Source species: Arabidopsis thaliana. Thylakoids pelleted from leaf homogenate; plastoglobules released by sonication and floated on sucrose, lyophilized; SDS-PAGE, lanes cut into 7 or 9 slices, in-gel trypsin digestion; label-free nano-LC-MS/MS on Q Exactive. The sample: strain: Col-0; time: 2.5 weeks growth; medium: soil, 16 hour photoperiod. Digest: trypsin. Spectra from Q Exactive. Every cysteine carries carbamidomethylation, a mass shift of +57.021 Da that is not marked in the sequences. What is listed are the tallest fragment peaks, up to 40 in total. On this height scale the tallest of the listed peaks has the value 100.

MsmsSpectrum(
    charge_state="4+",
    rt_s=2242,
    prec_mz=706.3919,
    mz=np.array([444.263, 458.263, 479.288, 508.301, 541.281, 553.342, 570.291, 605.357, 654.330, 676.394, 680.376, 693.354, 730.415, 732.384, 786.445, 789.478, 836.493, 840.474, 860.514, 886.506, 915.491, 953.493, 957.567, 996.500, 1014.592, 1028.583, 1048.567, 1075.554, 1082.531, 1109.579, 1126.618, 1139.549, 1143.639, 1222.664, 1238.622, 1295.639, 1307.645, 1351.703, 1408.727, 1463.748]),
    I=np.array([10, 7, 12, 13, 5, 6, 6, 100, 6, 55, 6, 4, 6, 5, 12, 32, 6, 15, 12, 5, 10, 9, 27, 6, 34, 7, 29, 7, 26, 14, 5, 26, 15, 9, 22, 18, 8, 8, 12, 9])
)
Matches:
* ATTALLGVPLGHNSSFLEGPALAPPHVR (probable, 90%)
Chemical formula: C128H204N36O36; Backbone bonds with an ion: 11 of 27; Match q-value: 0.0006
Explained peaks: 458.26 b5 | 479.29 y9++ | 508.30 y4 | 553.34 b6-H2O | 605.36 y5 | 676.39 y6 | 789.48 y7 | 840.47 b17++ | 860.51 y8 | 957.57 y9 | 1014.59 y10 | 1048.57 y20++ | 1126.62 y22++ | 1143.64 y11